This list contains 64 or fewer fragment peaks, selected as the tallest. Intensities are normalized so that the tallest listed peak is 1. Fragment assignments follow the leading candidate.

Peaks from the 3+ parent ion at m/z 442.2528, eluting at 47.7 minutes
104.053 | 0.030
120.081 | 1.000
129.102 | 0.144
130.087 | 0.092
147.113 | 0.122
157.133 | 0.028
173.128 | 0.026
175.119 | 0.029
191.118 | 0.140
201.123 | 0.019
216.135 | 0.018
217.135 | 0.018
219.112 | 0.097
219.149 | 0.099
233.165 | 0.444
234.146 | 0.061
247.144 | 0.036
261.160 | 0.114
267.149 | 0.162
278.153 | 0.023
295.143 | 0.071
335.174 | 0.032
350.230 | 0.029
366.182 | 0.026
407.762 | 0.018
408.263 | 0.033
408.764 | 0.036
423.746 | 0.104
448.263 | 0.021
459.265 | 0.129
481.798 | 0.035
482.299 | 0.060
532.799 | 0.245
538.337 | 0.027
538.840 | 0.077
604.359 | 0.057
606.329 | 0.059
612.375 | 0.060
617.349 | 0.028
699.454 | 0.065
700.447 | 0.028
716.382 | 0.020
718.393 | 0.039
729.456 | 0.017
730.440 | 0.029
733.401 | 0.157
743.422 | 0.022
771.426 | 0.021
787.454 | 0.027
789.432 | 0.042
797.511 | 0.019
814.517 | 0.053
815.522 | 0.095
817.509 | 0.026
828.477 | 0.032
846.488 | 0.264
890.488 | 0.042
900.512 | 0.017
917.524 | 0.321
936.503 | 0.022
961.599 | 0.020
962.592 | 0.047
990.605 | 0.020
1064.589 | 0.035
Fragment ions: 104.053 Imm-M, 120.081 Imm-F, 129.102 y1-H2O+, 130.087 y1-NH3+, 147.113 y1+, 191.118 int. FA-CO, 219.112 int. FA, 233.165 a2+, 261.160 b2+, 267.149 int. FF-CO, 278.153 y2+, 295.143 int. FF, 335.174 y3+, 366.182 int. FFA, 423.746 y7++, 448.263 y4+, 459.265 y8++, 532.799 y9++, 604.359 y5+, 606.329 y10++, 716.382 y6-NH3+, 733.401 y6+, 828.477 y7-H2O+, 846.488 y7+, 917.524 y8+, 1064.589 y9+
Likeliest peptide: LFFALERIGMK
Assignment confidence: 99%
PTMs: none; Mass error: -0.6 ppm; Matched intensity: 74%; Bonds covered: 10 of 10; Residues whose order the peaks leave open: none

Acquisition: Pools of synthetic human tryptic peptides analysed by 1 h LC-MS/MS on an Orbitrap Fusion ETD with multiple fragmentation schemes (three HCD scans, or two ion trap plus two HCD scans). Conditions of this sample: run type: standard. Precursors were fragmented using HCD. Material: synthetic peptides.